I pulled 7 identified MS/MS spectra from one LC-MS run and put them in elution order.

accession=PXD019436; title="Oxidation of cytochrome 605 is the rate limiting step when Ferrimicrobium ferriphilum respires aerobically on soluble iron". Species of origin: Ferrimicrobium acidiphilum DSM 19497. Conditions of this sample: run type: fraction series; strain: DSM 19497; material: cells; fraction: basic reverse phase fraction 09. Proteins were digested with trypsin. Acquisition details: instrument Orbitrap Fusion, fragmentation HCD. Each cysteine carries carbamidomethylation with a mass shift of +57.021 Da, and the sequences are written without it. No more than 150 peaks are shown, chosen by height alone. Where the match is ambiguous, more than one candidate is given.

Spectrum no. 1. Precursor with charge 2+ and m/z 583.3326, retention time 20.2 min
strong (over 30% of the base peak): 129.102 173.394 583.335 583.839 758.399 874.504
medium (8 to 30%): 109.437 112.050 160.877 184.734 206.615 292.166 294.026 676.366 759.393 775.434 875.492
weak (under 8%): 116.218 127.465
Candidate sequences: {"YKVVSGLTNGK": 0.90}
Formula: C52H88N14O16
Peaks accounted for: 676.37: y7 | 775.43: y8 | 874.50: y9 | 292.17: b2 | 129.10: y1-H2O | 758.40: y8-NH3 | 583.34: prec^2 | 583.84: prec^2 13C

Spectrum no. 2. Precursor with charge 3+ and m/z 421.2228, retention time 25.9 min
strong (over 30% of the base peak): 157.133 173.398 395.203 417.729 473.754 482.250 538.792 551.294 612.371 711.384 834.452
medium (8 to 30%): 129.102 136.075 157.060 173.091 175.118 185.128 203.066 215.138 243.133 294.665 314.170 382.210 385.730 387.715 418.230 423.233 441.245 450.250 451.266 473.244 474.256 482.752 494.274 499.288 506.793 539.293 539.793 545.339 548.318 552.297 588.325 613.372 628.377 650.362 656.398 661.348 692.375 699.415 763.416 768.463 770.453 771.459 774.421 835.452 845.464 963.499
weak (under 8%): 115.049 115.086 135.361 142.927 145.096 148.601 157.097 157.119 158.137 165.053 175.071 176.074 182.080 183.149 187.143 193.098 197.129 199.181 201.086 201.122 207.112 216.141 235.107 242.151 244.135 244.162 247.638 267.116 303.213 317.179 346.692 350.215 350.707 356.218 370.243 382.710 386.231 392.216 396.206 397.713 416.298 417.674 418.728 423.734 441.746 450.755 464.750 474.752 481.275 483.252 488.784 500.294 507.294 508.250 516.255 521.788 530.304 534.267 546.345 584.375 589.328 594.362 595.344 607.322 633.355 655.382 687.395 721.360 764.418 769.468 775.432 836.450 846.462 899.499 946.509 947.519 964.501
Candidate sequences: {"SDITASVHYLR": 0.99}
Formula: C55H88N16O18
Peaks accounted for: 175.12: y1 | 451.27: y3 | 588.33: y4 | 294.67: y4^2 | 687.40: y5 | 774.42: y6 | 387.72: y6^2 | 845.46: y7 | 423.23: y7^2 | 946.51: y8 | 473.75: y8^2 | 530.30: y9^2 | 203.07: b2 | 464.75: y8-H2O^2 | 521.79: y9-NH3^2 | 175.07: a2 | 136.08: Imm-Y | 423.73: y7^2 13C | 474.26: y8^2 13C | 589.33: y4 13C | 846.46: y7 13C | 947.52: y8 13C
Likely interfering peptide: KQLEIVGVGYR [z=3] - 370.24: b3 | 395.20: y3 | 494.27: y4 | 499.29: b4 | 551.29: y5 | 612.37: b5 | 650.36: y6 | 768.46: b7

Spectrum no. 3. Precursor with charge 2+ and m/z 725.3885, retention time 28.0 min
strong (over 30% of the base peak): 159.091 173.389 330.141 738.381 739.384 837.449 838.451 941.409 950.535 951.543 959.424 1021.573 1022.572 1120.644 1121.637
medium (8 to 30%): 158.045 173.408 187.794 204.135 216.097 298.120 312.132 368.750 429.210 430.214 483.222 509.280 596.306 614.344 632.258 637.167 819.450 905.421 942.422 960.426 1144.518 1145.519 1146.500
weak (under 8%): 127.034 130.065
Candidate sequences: {"NSQVALVGYTNVGK": 0.90}
Formula: C63H104N18O21
Peaks accounted for: 204.14: y2 | 738.38: y7 | 837.45: y8 | 950.54: y9 | 1021.57: y10 | 1120.64: y11 | 330.14: b3 | 429.21: b4 | 312.13: b3-H2O | 483.22: b5-NH3 | 596.31: b6-NH3 | 216.10: internal-SQ | 430.21: b4 13C | 739.38: y7 13C | 838.45: y8 13C | 951.54: y9 13C | 1022.57: y10 13C

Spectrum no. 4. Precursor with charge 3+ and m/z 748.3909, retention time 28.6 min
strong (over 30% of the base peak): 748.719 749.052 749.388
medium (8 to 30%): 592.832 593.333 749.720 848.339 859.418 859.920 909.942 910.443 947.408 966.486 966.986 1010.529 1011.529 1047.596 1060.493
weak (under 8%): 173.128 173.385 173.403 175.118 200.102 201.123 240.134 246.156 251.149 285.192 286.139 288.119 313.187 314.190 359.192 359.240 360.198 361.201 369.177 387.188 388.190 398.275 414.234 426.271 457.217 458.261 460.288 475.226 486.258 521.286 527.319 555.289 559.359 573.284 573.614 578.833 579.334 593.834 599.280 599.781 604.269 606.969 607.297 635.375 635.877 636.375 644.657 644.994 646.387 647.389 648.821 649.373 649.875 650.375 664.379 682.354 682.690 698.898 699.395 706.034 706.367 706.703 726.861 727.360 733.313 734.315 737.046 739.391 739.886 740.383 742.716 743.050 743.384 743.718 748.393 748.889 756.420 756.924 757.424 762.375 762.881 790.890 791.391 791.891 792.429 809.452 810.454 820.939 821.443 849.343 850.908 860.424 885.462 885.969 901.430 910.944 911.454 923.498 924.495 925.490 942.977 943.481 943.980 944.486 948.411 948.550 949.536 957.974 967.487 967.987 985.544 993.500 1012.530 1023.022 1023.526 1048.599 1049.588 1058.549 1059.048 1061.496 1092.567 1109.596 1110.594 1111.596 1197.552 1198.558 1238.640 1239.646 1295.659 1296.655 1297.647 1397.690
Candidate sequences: {"GAAILTHGAGVVHLVDEENGQR": 0.99}
Formula: C95H155N31O32
Peaks accounted for: 175.12: y1 | 360.20: y3 | 200.10: b3 | 313.19: b4 | 426.27: b5 | 527.32: b6 | 664.38: b7 | 792.43: b9 | 1047.60: b12 | 592.83: b13^2 | 649.37: b14^2 | 698.90: b15^2 | 756.42: b16^2 | 820.94: b17^2 | 885.46: b18^2 | 457.22: y4-NH3 | 285.19: a4 | 398.28: a5 | 742.72: prec-NH3^3 | 748.39: prec^3 | 314.19: b4 13C | 361.20: y3 13C | 593.33: b13^2 13C | 593.83: b13^2 13C2 | 649.88: b14^2 13C | 650.38: b14^2 13C2 | 699.40: b15^2 13C | 756.92: b16^2 13C | 757.42: b16^2 13C2 | 821.44: b17^2 13C | 1048.60: b12 13C
Likely interfering peptide: VTGEVSNYSVTLAR [z=2] - 201.12: b2 | 246.16: y2 | 359.24: y3 | 387.19: b4 | 460.29: y4 | 486.26: b5 | 559.36: y5 | 573.28: b6 | 646.39: y6 | 809.45: y7 | 923.50: y8 | 1010.53: y9 | 1109.60: y10 | 1238.64: y11 | 1295.66: y12

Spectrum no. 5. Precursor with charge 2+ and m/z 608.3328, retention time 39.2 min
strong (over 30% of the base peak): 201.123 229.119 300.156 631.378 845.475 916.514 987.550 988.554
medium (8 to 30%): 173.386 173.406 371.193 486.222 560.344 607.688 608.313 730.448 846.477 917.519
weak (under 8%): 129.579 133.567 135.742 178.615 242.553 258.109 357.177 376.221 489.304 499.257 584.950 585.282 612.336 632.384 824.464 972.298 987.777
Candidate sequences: {"DIAADVAAITGAK": 0.99}
Formula: C52H90N14O19
Peaks accounted for: 376.22: y4 | 489.30: y5 | 560.34: y6 | 631.38: y7 | 730.45: y8 | 845.48: y9 | 916.51: y10 | 987.55: y11 | 229.12: b2 | 300.16: b3 | 371.19: b4 | 486.22: b5 | 201.12: a2 | 258.11: internal-AAD | 357.18: internal-AADV | 632.38: y7 13C | 846.48: y9 13C | 917.52: y10 13C | 988.55: y11 13C

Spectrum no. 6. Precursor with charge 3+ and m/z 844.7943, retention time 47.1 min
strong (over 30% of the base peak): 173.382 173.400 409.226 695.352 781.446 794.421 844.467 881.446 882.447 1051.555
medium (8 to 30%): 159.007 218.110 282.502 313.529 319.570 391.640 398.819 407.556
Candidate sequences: {"IEGSPLLALSQATSIGLSVGTQAYR": 0.90}
Formula: C111H186N30O37
Peaks accounted for: 409.23: y3 | 695.35: y6 | 794.42: y7 | 881.45: y8 | 1051.56: y10 | 781.45: b8 | 882.45: y8 13C

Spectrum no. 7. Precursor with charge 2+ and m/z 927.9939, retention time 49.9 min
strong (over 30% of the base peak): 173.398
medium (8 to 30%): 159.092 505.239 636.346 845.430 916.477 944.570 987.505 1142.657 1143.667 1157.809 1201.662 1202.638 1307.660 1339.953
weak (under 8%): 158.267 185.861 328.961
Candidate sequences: {"[Gln->pyro-Glu]-QQLSTITLAAIAEEDLR": 0.90}
Formula: C80H135N21O29
Peaks accounted for: 845.43: y7 | 916.48: y8 | 987.51: y9 | 1201.66: y11 | 636.35: b6-H2O